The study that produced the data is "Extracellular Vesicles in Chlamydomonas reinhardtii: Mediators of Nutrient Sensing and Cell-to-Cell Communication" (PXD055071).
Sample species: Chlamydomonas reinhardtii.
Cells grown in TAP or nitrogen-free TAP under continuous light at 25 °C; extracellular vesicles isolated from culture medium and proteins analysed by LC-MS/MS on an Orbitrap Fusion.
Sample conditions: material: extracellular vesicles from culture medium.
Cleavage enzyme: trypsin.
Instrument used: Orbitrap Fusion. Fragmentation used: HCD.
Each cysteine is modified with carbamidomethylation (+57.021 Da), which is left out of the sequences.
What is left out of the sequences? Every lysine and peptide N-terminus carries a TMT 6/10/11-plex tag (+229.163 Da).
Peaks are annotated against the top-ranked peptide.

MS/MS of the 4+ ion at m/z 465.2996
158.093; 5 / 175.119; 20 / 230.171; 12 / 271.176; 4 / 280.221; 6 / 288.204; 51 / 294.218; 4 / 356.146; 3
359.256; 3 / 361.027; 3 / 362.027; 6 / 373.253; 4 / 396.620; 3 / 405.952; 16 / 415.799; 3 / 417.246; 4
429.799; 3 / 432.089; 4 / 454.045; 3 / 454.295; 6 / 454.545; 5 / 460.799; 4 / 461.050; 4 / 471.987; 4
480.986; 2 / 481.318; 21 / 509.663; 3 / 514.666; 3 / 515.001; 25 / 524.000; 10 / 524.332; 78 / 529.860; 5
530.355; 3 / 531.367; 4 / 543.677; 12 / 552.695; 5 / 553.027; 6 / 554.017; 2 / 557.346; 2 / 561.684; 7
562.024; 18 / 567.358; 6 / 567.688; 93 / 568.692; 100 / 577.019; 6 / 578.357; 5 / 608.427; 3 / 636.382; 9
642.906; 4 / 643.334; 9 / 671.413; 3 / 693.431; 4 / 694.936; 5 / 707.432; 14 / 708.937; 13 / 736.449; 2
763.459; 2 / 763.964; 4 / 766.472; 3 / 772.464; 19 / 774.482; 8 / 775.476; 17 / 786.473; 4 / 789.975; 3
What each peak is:
mz,ion
175.119,y1+
288.204,y2+
417.246,y3+
557.346,y7++
636.382,y9++
294.218,b1++
373.253,b3++
429.799,b4++
608.427,b5++
405.952,b5+++
481.318,b7+++
524.332,b8+++
562.024,b9+++
158.093,y1-NH3+
271.176,y2-NH3+
460.799,precursor-H2O++++
356.146,internal PEE
230.171,tag ion
461.050,precursor-H2O++++ iso1
Hits:
#1 KGTIKPEELR 0.99
Modified residues: only the fixed ones
Chemical formula: C75[13C]12H151N18[15N]3O22
Error: +2.0 ppm
Explained intensity: 37%
Bonds covered: 7 of 9
Organism: Chlamydomonas reinhardtii